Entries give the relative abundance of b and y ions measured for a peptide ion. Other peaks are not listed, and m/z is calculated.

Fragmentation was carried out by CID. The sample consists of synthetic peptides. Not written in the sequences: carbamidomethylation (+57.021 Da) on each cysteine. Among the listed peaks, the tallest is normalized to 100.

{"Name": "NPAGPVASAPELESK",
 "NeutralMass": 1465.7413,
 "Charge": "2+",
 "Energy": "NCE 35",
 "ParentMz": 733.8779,
 "moz": [212.10, 234.14, 283.14, 340.16, 363.19, 430.72, 437.21, 466.24, 476.27, 515.77, 536.28, 564.30, 592.81, 605.31, 607.32, 628.33, 676.86, 694.35, 702.37, 765.39, 773.40, 860.44, 862.44, 931.47, 991.48, 1030.54, 1104.57, 1127.59, 1184.62, 1233.61, 1255.65, 1320.64],
 "y": [4, 4, 8, 15, 3, 2, 2, 1, 6, 1, 11, 17, 9, 4, 17, 16, 45, 10, 52, 9, 25, 58, 1, 45, 4, 4, 5, 100, 93, 11, 8, 1],
 "ann": ["b2", "y2", "b3", "b4", "y3", "y8(2+)", "b5", "y9(2+)", "y4", "y10(2+)", "b6", "y11(2+)", "y12(2+)", "y5", "b7", "y13(2+)", "y14(2+)", "b8", "y6", "b9", "y7", "y8", "b10", "y9", "b11", "y10", "b12", "y11", "y12", "b13", "y13", "b14"]}

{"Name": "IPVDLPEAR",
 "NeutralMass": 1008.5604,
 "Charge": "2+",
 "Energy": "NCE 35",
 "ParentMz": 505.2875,
 "moz": [211.14, 246.16, 310.21, 400.22, 425.24, 448.75, 472.25, 538.32, 585.34, 700.36, 764.42, 799.43, 896.48],
 "y": [5, 12, 3, 1, 9, 100, 18, 6, 9, 18, 11, 19, 5],
 "ann": ["b2", "y2", "b3", "y7(2+)", "b4", "y8(2+)", "y4", "b5", "y5", "y6", "b7", "y7", "y8"]}

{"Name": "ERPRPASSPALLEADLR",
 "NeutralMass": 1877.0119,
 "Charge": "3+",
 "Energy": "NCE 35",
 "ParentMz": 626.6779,
 "moz": [288.20, 474.27, 702.88, 716.39, 795.92, 796.94],
 "y": [24, 1, 5, 1, 100, 20],
 "ann": ["y2", "y4", "b13(2+)", "y6", "b15(2+)", "y15(2+)"]}

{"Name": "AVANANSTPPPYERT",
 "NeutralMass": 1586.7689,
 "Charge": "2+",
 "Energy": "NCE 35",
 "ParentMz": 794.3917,
 "moz": [276.17, 405.21, 427.23, 524.26, 541.27, 628.30, 665.33, 673.82, 709.34, 729.35, 734.86, 762.38, 859.43, 960.48, 1047.51, 1161.55, 1183.57, 1232.59, 1312.62],
 "y": [1, 2, 1, 3, 2, 2, 4, 2, 9, 17, 9, 11, 100, 9, 6, 7, 2, 2, 2],
 "ann": ["y2", "y3", "b5", "y9(2+)", "b6", "b7", "y5", "y12(2+)", "y13(2+)", "b8", "b14(2+)", "y6", "y7", "y8", "y9", "y10", "b12", "y11", "b13"]}

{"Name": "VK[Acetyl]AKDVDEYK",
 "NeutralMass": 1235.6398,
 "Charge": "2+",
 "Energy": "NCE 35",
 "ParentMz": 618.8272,
 "moz": [270.18, 292.67, 310.18, 341.22, 342.21, 399.72, 439.22, 464.24, 469.31, 484.24, 545.77, 554.25, 569.29, 584.34, 653.31, 683.41, 768.34, 798.44, 896.44, 927.48, 967.47, 1090.54, 1137.58],
 "y": [28, 3, 65, 17, 2, 1, 27, 2, 3, 2, 3, 10, 49, 29, 31, 10, 26, 60, 28, 84, 100, 23, 1],
 "ann": ["b2", "b5(2+)", "y2", "b3", "b6(2+)", "b7(2+)", "y3", "b8(2+)", "b4", "y8(2+)", "b9(2+)", "y4", "y9(2+)", "b5", "y5", "b6", "y6", "b7", "y7", "b8", "y8", "b9", "y9"]}

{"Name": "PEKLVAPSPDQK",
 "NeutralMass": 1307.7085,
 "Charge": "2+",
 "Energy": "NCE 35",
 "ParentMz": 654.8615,
 "moz": [227.10, 275.17, 355.20, 411.74, 468.28, 487.25, 517.78, 541.81, 567.35, 574.28, 581.81, 606.34, 638.39, 671.34, 735.44, 742.37, 822.47, 841.44, 954.53, 1034.55, 1082.62, 1162.61],
 "y": [9, 23, 24, 41, 38, 17, 11, 34, 60, 40, 2, 5, 72, 77, 9, 100, 10, 64, 37, 74, 8, 6],
 "ann": ["b2", "y2", "b3", "b8(2+)", "b4", "y4", "b10(2+)", "y10(2+)", "b5", "y5", "b11(2+)", "y11(2+)", "b6", "y6", "b7", "y7", "b8", "y8", "y9", "b10", "y10", "b11"]}